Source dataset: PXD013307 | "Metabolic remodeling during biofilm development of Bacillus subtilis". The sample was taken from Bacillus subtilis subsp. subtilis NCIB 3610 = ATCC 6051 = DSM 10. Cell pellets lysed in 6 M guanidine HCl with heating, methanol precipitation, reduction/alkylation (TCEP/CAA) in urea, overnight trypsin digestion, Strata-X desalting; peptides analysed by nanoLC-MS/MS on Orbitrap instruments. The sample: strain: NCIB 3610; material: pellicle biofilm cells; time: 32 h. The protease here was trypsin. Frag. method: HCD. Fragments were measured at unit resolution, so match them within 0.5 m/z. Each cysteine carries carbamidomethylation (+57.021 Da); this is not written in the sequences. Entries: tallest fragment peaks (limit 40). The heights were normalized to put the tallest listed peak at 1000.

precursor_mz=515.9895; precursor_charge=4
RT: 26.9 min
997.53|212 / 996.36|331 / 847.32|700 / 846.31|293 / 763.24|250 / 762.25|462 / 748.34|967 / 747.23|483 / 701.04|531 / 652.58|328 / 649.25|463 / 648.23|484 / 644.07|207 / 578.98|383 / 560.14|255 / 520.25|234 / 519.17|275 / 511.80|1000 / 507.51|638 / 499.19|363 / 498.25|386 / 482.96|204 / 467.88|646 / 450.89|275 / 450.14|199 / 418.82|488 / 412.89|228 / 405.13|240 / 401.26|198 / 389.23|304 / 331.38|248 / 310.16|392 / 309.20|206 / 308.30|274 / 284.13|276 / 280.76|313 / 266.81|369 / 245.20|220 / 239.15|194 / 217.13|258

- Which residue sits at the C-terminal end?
  It is arginine (R).

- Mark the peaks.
  - y3 +TLR, 389.23
- y7, 762.25
- y8^2 +H, 450.14
- y9 +P, 996.36
- y10^2 +C, 578.98
- y11^2 +F, 652.58
- y12^2 +P, 701.04
- y12^3, 467.88
- b3 +DGH, 310.16
- b5 +IH, 560.14
- b5^2, 280.76
- b6^2 +T, 331.38
- b4-H2O, 405.13
- prec-H2O^4, 511.80
- y7+i, 763.24
- y9+i, 997.53

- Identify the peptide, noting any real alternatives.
  * DGHIHTPFCPHGSNDTLR (0.99)

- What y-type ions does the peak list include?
  y3, y7, y8, y9, y10, y11 and y12.

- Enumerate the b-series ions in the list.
  b3, b5 and b6.